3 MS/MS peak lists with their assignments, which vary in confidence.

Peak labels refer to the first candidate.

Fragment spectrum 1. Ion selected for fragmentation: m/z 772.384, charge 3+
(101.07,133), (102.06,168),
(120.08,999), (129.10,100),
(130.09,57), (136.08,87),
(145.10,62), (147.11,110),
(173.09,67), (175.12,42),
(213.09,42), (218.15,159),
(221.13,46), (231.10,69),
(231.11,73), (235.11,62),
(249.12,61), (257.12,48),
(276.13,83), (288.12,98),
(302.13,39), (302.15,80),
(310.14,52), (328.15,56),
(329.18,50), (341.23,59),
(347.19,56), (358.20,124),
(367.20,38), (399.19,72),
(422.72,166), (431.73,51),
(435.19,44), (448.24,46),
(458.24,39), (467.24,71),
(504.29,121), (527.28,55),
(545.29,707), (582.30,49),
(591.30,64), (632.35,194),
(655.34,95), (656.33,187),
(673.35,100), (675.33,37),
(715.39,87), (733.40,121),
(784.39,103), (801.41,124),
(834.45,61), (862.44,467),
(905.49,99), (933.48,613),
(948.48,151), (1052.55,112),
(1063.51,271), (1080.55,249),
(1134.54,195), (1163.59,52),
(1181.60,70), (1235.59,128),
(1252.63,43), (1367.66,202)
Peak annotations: 147.11 y1, 218.15 y2, 347.19 y3, 448.24 y4, 545.29 y5, 673.35 y6, 801.41 y7, 948.48 y8, 1063.51 y9, 1134.54 y10, 1235.59 y11, 341.23 b3, 504.29 b4, 632.35 b5, 733.40 b6, 367.20 b6^2+, 862.44 b7, 431.73 b7^2+, 933.48 b8, 467.24 b8^2+, 1080.55 b9, 1181.60 b10, 591.30 b10^2+, 1252.63 b11, 1367.66 b12, 129.10 y1-H2O, 130.09 y1-NH3, 329.18 y3-H2O, 527.28 y5-H2O, 655.34 y6-H2O, 656.33 y6-NH3, 784.39 y7-NH3, 715.39 b6-H2O, 358.20 b6-H2O^2+, 422.72 b7-H2O^2+, 458.24 b8-H2O^2+, 1163.59 b10-H2O, 582.30 b10-H2O^2+, 675.33 b12-H2O^2+, 834.45 a7, 905.49 a8, 1052.55 a9, 145.10 TA-CO internal, 173.09 TA internal, 213.09 TE-H2O internal, 221.13 FT-CO internal, 231.10 TE internal, 231.11 FT-H2O internal, 249.12 FT internal, 257.12 QQ internal, 276.13 FQ internal, 288.12 TAD internal, 302.13 TEA internal, 310.14 PTE-H2O internal, 328.15 PTE internal, 399.19 PTEA internal, 435.19 FTAD internal, 101.07 imm Q, 102.06 imm E, 120.08 imm F, 136.08 imm Y
Assignment: RALYQTEAFTADFQQPTEAK, very high
Neutral mass: 2314.130 Da | Peptide ends: one end was not made by the enzyme | Order not shown by the fragments: R1-L3

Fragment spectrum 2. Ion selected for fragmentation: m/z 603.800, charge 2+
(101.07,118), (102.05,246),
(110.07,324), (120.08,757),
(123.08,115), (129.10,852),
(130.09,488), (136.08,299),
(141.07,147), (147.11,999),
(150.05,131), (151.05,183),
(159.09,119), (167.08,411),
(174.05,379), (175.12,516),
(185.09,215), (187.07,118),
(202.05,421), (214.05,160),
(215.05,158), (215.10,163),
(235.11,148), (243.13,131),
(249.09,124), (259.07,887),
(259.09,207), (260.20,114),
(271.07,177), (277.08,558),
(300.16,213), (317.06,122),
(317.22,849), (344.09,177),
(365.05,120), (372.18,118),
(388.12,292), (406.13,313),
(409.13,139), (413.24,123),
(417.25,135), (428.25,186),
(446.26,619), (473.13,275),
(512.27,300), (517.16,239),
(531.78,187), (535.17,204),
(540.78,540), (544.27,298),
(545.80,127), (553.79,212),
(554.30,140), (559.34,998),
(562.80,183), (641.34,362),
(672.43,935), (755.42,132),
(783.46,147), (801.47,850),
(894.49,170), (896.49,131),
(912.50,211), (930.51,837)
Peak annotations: 147.11 y1, 260.20 y2, 317.22 y3, 446.26 y4, 559.34 y5, 672.43 y6, 801.47 y7, 930.51 y8, 277.08 b2, 406.13 b3, 535.17 b4, 129.10 y1-H2O, 130.09 y1-NH3, 428.25 y4-H2O, 783.46 y7-H2O, 912.50 y8-H2O, 259.07 b2-H2O, 388.12 b3-H2O, 517.16 b4-H2O, 102.05 a1, 249.09 a2, 187.07 EG internal, 243.13 EI internal, 259.09 EE internal, 300.16 LEG internal, 372.18 EEI internal, 413.24 ILEG internal
Assignment: [Formyl]-TM[Oxidation]EEILEGLK, moderate / T[Formyl]M[Oxidation]EEILEGLK, very low
These differ only in where the modification sits.
Neutral mass: 1205.585 Da

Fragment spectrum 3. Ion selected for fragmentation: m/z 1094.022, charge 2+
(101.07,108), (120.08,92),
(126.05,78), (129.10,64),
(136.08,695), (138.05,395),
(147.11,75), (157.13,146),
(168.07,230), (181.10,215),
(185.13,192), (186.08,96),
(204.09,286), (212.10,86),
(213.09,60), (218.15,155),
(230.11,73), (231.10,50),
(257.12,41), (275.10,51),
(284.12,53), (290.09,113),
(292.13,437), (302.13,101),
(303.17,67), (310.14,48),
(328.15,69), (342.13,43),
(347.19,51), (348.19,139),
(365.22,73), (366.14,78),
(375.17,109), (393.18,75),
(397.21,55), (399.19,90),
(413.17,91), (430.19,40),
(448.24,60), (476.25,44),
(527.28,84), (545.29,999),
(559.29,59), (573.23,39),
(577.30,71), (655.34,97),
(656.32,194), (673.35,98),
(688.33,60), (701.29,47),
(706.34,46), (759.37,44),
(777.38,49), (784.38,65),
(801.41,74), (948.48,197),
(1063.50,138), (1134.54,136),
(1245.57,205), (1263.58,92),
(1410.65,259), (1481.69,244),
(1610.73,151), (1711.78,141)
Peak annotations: 147.11 y1, 218.15 y2, 347.19 y3, 448.24 y4, 545.29 y5, 673.35 y6, 801.41 y7, 948.48 y8, 1063.50 y9, 1134.54 y10, 1263.58 y11, 1410.65 y12, 1481.69 y13, 1610.73 y14, 1711.78 y15, 185.13 b2, 348.19 b3, 476.25 b4, 577.30 b5, 706.34 b6, 777.38 b7, 129.10 y1-H2O, 527.28 y5-H2O, 655.34 y6-H2O, 656.32 y6-NH3, 784.38 y7-NH3, 1245.57 y11-H2O, 559.29 b5-H2O, 688.33 b6-H2O, 759.37 b7-H2O, 157.13 a2, 212.10 QT-H2O internal, 213.09 TE-H2O internal, 230.11 QT internal, 231.10 TE internal, 257.12 QQ internal, 284.12 TEA-H2O internal, 292.13 YQ internal, 302.13 TEA internal, 310.14 PTE-H2O internal, 328.15 PTE internal, 375.17 YQT-H2O internal, 393.18 YQT internal, 399.19 PTEA internal, 430.19 QTEA internal, 101.07 imm Q, 120.08 imm F, 136.08 imm Y
Assignment: ALYQTEAFT[Formyl]ADFQQPTEAK, high
Neutral mass: 2186.029 Da | Order not shown by the fragments: A1-L2

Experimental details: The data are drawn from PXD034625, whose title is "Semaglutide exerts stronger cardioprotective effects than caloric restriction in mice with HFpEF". Material from Mus musculus was analysed. Proteolytic enzyme: trypsin. Frag. method: HCD.